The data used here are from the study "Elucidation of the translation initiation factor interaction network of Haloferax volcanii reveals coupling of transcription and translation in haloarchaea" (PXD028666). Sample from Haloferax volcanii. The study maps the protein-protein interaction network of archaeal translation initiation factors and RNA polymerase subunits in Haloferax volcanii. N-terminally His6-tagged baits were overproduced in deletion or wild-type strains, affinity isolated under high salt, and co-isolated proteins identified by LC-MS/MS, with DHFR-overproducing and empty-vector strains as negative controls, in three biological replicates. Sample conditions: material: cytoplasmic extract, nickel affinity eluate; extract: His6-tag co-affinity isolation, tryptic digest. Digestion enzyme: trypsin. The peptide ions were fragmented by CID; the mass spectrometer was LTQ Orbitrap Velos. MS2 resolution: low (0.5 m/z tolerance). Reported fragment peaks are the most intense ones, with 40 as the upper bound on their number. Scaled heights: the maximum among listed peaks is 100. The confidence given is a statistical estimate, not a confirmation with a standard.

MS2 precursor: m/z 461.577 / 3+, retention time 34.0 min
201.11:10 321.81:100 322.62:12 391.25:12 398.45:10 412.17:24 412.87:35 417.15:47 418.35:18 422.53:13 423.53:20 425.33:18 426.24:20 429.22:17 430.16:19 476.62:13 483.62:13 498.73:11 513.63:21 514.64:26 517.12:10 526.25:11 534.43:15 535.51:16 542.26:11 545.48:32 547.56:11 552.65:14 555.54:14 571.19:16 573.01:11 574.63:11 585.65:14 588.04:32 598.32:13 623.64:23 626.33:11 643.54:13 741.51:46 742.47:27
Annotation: y3 +LER = 417.15, y4 +K = 545.48, y5++ +P = 321.81, y9++ = 517.12, y10++ +A = 552.65, y11++ +A = 588.04, y12++ +A = 623.64, b6 = 555.54, b7 +A = 626.33, b8 +D = 741.51, y3 iso1 = 418.35, b8 iso1 = 742.47
Peptide: HAAAFGADPKLER (firm, 99%)
Mods: none
Elemental formula: C61H95N19O18
Intensity explained: 46%
Protein match: Glutamate synthase large subunit (gltB, A0A8T5D2V0)
Location: 777-789
Precursor neutral mass: 1381.709 Da